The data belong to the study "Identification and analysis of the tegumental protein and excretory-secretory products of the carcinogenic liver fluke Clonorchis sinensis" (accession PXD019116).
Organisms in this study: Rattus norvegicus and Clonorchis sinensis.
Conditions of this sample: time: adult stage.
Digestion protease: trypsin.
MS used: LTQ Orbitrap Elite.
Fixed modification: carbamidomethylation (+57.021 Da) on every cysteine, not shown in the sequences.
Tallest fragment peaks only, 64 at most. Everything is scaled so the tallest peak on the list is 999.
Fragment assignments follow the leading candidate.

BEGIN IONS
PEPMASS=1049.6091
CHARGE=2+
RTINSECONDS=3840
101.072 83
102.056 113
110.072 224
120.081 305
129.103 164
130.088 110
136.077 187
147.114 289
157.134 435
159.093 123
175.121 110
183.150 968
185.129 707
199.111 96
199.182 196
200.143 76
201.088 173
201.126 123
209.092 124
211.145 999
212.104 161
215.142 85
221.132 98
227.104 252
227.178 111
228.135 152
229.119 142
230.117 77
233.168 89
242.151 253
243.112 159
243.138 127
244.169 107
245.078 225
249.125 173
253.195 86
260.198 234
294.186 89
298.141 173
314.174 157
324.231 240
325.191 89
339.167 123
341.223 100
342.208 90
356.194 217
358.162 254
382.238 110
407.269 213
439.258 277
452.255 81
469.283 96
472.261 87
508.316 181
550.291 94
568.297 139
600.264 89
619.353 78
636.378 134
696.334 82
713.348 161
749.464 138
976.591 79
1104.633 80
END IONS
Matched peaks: 147.11 is y1 +K | 260.20 is y2 +L | 407.27 is y3 +F | 508.32 is y4 +T | 636.38 is y5 +Q | 749.46 is y6 +L | 976.59 is y8 +NL | 1104.63 is y9 +Q | 185.13 is b2 +LA | 314.17 is b3 +E | 129.10 is y1-H2O | 130.09 is y1-NH3 | 619.35 is y5-NH3 | 157.13 is a2 | 298.14 is internal-AEP | 324.23 is internal-PLI | 341.22 is internal-NLL | 356.19 is internal-LQN | 358.16 is internal-IDE | 439.26 is internal-PLID | 469.28 is internal-LQNL | 101.07 is immonium Q | 102.06 is immonium E | 120.08 is immonium F
Proposed peptide: LAEPLIDELQNLLQTFLK
Reliability: confident
Could also be: none
Backbone bonds with an ion: 10 of 17
Order taken from the database: L1-A2, P4-L9, N11-L12